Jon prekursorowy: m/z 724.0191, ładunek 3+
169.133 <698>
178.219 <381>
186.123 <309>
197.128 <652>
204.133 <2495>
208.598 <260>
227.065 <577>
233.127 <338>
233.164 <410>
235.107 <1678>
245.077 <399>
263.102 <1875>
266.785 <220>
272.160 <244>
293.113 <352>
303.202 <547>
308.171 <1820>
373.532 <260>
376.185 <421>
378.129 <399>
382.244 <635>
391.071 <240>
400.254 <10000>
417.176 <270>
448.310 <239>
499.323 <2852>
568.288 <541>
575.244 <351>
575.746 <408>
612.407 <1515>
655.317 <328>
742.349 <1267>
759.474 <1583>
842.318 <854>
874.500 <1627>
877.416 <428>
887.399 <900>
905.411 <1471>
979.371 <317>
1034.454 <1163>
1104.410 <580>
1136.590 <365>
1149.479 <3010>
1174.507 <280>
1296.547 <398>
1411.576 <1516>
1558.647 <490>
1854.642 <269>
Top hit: VAHPYSSYEDFDFIVPVGK, very high
Modifications: none
Elemental formula: C103H144N22O30
Precursor mass error: -2.9 ppm
Share of listed intensity explained: 89%
Backbone bonds with an ion: 14 of 18
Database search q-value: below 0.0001
From protein: NADH-quinone oxidoreductase subunit D (nuoD, A5FKI7)
Residues: 252-270
Protein's organism: Flavobacterium johnsoniae
Residues the ladder does not order: V1-H3, P4-Y5, G18-K19
Assignments: {"204.133": "y2", "303.202": "y3", "400.254": "y4", "499.323": "y5", "612.407": "y6", "759.474": "y7", "874.500": "y8", "1136.590": "y10", "308.171": "b3", "568.288": "b5", "655.317": "b6", "742.349": "b7", "905.411": "b8", "1034.454": "b9", "1149.479": "b10", "575.244": "b10^2+", "1296.547": "b11", "1411.576": "b12", "1558.647": "b13", "186.123": "y2-18", "382.244": "y4-18", "887.399": "b8-18", "877.416": "a8", "169.133": "VP-28 internal", "197.128": "VP internal", "227.065": "ED-18 internal", "235.107": "DF-28 internal", "245.077": "ED internal", "263.102": "DF internal", "293.113": "YE internal", "376.185": "DFI internal", "378.129": "DFD internal", "575.746": "b10^2+ isotope"}

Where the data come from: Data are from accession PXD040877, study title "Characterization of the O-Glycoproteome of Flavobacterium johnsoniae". Organism: Flavobacterium johnsoniae UW101. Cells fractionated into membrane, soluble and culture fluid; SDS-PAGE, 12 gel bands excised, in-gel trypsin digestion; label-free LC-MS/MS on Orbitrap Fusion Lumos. Sample conditions: strain: UW101; extract: SDS-PAGE gel bands, trypsin digest. The peptides result from digestion with trypsin. The data come from Orbitrap Fusion Lumos.